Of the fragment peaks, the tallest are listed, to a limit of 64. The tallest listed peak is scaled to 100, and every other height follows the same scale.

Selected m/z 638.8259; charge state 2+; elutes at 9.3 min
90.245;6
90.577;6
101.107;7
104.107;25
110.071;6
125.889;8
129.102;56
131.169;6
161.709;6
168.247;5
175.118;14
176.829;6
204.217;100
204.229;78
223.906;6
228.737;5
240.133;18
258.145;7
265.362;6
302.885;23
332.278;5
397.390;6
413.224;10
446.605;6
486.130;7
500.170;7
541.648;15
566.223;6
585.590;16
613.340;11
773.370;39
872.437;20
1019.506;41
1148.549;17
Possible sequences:
1) KEFVC(cam)TVTHR (confident)
Theoretical neutral mass: 1275.6394 Da
Mass error: -1.7 ppm
Matched intensity: 32%
Bonds covered: 7 of 9
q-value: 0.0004
Protein: Immunoglobulin heavy constant mu (Ighm, P01872)
Position in protein: 300-309
Ion assignments:
90.245;6 unassigned
90.577;6 unassigned
101.107;7 a1
104.107;25 unassigned
110.071;6 immonium H
125.889;8 unassigned
129.102;56 unassigned
131.169;6 unassigned
161.709;6 unassigned
168.247;5 unassigned
175.118;14 y1
176.829;6 unassigned
204.217;100 unassigned
204.229;78 unassigned
223.906;6 unassigned
228.737;5 unassigned
240.133;18 b2-H2O
258.145;7 b2
265.362;6 unassigned
302.885;23 unassigned
332.278;5 unassigned
397.390;6 unassigned
413.224;10 y3
446.605;6 unassigned
486.130;7 unassigned
500.170;7 unassigned
541.648;15 unassigned
566.223;6 unassigned
585.590;16 unassigned
613.340;11 y5
773.370;39 y6
872.437;20 y7
1019.506;41 y8
1148.549;17 y9

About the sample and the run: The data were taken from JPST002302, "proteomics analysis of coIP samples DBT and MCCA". This one is from Mus musculus. The sample: treatment: anti-DBT antibody pull-down. The proteins were cleaved with trypsin. Precursors were fragmented using HCD; instrument: Q Exactive.